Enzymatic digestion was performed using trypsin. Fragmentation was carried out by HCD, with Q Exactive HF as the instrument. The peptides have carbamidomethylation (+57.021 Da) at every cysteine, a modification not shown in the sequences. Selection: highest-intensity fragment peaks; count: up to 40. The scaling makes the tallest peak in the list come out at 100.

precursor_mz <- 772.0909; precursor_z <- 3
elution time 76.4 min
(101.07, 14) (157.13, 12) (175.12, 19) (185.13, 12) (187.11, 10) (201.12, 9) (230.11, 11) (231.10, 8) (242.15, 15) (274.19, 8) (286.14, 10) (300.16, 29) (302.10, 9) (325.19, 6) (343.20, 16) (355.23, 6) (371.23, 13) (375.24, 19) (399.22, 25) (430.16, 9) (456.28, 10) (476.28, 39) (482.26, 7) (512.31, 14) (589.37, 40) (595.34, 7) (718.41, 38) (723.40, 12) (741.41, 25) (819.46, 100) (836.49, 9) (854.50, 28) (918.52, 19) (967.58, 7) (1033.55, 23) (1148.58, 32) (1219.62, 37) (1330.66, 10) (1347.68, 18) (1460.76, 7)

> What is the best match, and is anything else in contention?
IADVLTQLLQADDVTELTTVR (prob. 99%)

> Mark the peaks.
- 175.12: y1
- 274.19: y2
- 375.24: y3
- 476.28: y4
- 589.37: y5
- 718.41: y6
- 819.46: y7
- 918.52: y8
- 1033.55: y9
- 1148.58: y10
- 1219.62: y11
- 1347.68: y12
- 1460.76: y13
- 185.13: b2
- 300.16: b3
- 399.22: b4
- 512.31: b5
- 741.41: b7
- 854.50: b8
- 967.58: b9
- 1330.66: y12-NH3
- 595.34: b6-H2O
- 723.40: b7-H2O
- 836.49: b8-H2O
- 157.13: a2
- 371.23: a4
- 201.12: int(VT)
- 230.11: int(TQ)
- 231.10: int(TE)
- 242.15: int(QL)
- 286.14: int(ADV)
- 302.10: int(ADD)
- 325.19: int(LTQ-H2O)
- 343.20: int(LTQ)
- 355.23: int(QLL)
- 430.16: int(QADD)
- 456.28: int(LTQL)
- 101.07: Q immonium

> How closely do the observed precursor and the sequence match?
Theoretical m/z = 772.0882, thus error = +3.5 ppm.

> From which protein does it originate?
Apoptosis inhibitor 5-like (LOC116306819, A0A6P8J5X7, Actinia tenebrosa), residues 100 to 120.

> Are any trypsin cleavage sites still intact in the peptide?
Zero.